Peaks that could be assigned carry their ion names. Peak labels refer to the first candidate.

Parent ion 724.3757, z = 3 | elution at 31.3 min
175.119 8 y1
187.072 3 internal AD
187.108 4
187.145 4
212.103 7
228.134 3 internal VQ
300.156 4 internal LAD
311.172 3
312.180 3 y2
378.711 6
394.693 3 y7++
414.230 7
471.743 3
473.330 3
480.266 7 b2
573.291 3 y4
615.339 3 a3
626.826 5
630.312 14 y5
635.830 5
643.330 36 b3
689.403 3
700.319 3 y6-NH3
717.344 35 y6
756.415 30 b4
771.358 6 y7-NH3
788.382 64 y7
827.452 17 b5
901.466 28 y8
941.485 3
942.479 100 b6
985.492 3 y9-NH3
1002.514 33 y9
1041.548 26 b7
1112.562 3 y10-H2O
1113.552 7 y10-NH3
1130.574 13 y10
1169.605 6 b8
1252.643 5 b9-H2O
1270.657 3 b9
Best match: [TMT6plex]-SYYLADVQTIASGFNHR, probability 99%
Mods: a TMT 6/10/11-plex tag on the N-terminus | Formula: C95[13C]4H148N25[15N]O29 | Theoretical neutral mass: 2170.1010 Da | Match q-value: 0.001 | Source protein: Ion transport domain-containing protein (CHLRE_10g434600v5, A0A2K3DA34) | Residues: 698-714 | Protein's organism: Chlamydomonas reinhardtii | Neutral mass: 2170.105 Da | Residues the ladder does not order: S1-Y2, F14-N15

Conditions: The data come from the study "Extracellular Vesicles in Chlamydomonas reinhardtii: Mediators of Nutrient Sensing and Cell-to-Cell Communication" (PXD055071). Species sampled: Chlamydomonas reinhardtii. Recorded for this sample: material: extracellular vesicles from culture medium. Digestion enzyme: trypsin. Instrument: Orbitrap Fusion, HCD.